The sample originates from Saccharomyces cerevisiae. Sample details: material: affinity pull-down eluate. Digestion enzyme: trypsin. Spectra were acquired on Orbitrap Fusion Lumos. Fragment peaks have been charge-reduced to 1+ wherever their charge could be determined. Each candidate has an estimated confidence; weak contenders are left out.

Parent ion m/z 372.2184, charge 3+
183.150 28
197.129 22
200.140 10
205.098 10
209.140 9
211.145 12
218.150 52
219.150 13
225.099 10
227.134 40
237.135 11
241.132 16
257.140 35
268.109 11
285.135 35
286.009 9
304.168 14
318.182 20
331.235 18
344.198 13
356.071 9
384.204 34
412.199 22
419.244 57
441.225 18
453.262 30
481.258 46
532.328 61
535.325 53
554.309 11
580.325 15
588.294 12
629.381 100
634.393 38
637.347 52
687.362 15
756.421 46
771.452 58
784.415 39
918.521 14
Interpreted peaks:
ion	m/z
y2	218.15
y3	331.24
y5	535.33
y6	634.39
y7	771.45
y8	918.52
b2	197.13
b3	344.20
b4	481.26
b4++	241.13
b5	580.33
b6	637.35
b7	784.42
y2-H2O	200.14
a4	453.26
a7	756.42
int VGF	304.17
int GFI	318.18
int VFH	384.20
int FHVG	441.23
ID: PVFHVGFIAK, 99%
Calculated mass: 1113.6335 Da | Error: -0.1 ppm | Share of listed intensity explained: 54% | Backbone bonds with an ion: 7 of 9 | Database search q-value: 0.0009 | From protein: DNA-directed RNA polymerase II subunit RPB1 (RPO21, P04050) | Protein positions: 89-98